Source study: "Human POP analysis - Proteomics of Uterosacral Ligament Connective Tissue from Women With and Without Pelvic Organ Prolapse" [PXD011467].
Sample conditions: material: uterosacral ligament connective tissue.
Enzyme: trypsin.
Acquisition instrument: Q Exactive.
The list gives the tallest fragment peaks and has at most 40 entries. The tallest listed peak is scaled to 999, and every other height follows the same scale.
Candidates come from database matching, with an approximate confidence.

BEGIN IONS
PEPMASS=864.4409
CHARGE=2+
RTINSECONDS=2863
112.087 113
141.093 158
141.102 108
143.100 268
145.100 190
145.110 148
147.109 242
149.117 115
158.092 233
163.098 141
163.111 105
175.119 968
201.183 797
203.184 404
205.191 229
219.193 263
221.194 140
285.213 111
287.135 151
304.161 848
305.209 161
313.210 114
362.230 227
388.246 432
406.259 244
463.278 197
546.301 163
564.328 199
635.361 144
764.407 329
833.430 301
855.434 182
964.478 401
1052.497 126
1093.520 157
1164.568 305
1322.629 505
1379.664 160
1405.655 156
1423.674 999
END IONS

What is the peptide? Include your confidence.
1. (itraq8)-TGTAEMSSILEER	0.99

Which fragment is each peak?
  112.087 imm. R-NH3
  158.092 y1-NH3
  175.119 y1
  287.135 y2-NH3
  304.161 y2
  406.259 b1
  463.278 b2
  564.328 b3
  635.361 b4
  764.407 b5
  833.430 y7
  855.434 precursor-H2O^2+
  964.478 y8
  1093.520 y9
  1164.568 y10
  1322.629 y12

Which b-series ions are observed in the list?
b1, b2, b3, b4 and b5.

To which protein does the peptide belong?
ATP synthase F(1) complex subunit alpha, mitochondrial (ATP5F1A, P25705), residues 46 to 58.